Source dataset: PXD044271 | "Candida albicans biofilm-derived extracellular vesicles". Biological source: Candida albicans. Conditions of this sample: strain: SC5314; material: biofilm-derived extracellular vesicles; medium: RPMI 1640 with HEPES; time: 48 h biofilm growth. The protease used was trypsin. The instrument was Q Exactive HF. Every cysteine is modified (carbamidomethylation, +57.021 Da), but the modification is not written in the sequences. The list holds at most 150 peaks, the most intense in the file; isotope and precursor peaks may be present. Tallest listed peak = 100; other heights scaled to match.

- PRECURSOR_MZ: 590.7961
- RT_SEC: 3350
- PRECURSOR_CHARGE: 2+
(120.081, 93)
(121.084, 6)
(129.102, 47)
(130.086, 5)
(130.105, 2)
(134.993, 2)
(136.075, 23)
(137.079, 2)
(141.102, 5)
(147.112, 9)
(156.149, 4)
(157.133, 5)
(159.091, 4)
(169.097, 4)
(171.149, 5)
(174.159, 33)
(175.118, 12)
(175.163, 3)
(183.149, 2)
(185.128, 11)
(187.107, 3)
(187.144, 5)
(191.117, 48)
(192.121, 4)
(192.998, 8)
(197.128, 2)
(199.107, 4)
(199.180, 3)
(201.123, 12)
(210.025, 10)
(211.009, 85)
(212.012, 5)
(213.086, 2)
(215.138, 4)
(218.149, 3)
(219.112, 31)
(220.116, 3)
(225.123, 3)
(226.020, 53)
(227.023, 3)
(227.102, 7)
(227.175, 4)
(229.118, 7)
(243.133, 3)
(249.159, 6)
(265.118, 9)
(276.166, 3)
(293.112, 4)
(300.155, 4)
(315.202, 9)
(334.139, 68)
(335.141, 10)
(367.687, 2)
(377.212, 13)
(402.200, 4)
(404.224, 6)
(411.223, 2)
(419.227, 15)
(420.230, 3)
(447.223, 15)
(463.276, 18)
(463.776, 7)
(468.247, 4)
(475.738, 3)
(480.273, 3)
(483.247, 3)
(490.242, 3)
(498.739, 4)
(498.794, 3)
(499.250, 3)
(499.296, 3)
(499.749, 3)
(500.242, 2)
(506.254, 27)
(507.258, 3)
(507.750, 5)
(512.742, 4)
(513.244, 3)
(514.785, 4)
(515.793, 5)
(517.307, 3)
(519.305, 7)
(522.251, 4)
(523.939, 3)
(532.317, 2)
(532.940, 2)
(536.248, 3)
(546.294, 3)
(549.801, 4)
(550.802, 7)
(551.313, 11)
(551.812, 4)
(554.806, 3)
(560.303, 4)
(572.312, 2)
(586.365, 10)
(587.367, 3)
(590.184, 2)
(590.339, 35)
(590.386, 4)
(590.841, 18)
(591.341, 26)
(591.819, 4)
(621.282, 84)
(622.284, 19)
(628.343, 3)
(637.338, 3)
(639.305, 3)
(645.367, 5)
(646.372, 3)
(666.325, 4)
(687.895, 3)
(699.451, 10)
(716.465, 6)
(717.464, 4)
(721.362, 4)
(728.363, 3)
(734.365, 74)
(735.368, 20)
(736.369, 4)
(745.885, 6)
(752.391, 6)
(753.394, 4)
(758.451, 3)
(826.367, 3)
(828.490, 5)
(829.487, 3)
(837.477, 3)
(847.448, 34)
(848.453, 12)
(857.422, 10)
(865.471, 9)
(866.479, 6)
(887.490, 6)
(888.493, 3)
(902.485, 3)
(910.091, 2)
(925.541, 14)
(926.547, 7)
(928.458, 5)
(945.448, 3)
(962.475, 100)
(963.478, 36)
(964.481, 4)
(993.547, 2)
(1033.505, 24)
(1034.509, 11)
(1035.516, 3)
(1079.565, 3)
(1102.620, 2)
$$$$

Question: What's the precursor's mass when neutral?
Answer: The expression (m/z − 1.00728) × 2 evaluates to 1179.578 Da.

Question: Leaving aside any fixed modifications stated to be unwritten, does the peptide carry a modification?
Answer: No modifications to list.

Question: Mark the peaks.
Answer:
| m/z | ion |
|---|---|
| 175.118 | y1+ |
| 276.166 | y2+ |
| 377.212 | y3+ |
| 506.254 | y4+ |
| 621.282 | y5+ |
| 734.365 | y6+ |
| 367.687 | y6++ |
| 847.448 | y7+ |
| 962.475 | y8+ |
| 1033.505 | y9+ |
| 219.112 | b2+ |
| 334.139 | b3+ |
| 447.223 | b4+ |
| 560.303 | b5+ |
| 945.448 | y8-NH3+ |
| 191.117 | a2+ |
| 419.227 | a4+ |
| 199.180 | internal-LI-CO |
| 201.123 | internal-DL-CO |
| 227.175 | internal-LI |
| 229.118 | internal-DL |
| 300.155 | internal-ADL |
| 120.081 | imm. F |
| 121.084 | imm. F isotope |
| 192.121 | a2+ isotope |
| 220.116 | b2+ isotope |
| 335.141 | b3+ isotope |
| 420.230 | a4+ isotope |
| 507.258 | y4+ isotope |
| 622.284 | y5+ isotope |
| 735.368 | y6+ isotope |
| 736.369 | y6+ 2nd isotope |
| 848.453 | y7+ isotope |
| 963.478 | y8+ isotope |
| 964.481 | y8+ 2nd isotope |
| 1034.509 | y9+ isotope |
| 1035.516 | y9+ 2nd isotope |

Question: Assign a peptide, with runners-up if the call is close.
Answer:
1. FADLIDETTR (confident)

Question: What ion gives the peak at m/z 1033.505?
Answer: The identity of the m/z 1033.505 peak is y9+: the last 9 residues (ADLIDETTR), charge 1+.

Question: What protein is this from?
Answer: Hydroxymethylglutaryl-CoA synthase (ERG13, A0A1D8PTW6), residues 276 to 285.

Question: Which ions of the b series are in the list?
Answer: b2, b3, b4 and b5.

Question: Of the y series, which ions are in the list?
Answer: y1, y2, y3, y4, y5, y6, y7, y8 and y9.